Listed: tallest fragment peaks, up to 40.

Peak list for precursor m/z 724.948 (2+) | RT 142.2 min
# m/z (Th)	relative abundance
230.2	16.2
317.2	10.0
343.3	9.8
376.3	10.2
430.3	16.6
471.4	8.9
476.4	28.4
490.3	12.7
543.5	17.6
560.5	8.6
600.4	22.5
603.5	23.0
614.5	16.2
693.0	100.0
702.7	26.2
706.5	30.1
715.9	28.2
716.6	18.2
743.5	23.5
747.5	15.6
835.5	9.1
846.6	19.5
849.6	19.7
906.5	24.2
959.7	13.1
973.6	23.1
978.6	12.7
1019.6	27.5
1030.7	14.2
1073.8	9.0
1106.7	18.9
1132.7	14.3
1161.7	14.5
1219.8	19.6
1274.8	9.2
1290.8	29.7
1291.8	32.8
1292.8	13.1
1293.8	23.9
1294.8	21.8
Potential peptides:
1) (tmt)-LQEFVLNK(tmt): 0.99
Chemical formula: C62[13C]8H115N13[15N]2O17
Calculated mass: 1447.8804 Da
Observed mass: 1447.881 Da
Peak assignments:
ion	m/z
b1	343.3
y1	376.3
b2	471.4
y2	490.3
b3	600.4
y3	603.5
y4	702.7
parent-H2O^2+	715.9
b4	747.5
b5	846.6
y5	849.6
b6	959.7
y6	978.6
b7	1073.8
y7	1106.7

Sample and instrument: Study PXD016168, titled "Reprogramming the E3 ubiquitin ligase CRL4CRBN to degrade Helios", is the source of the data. Organism of origin: Homo sapiens. Sample conditions: run type: fraction series; strain: Jurkat; material: cells; health: T-cell acute lymphoblastic leukemia cell line; time: 4 hours; tmt channels: vehicle (DMSO) x3, ALV1 1 µM, ALV2 1 µM; fraction: 22. Proteolysis: trypsin. Instrument: Orbitrap Fusion Lumos; fragmentation: CID. MS2 resolution: low (0.5 m/z tolerance).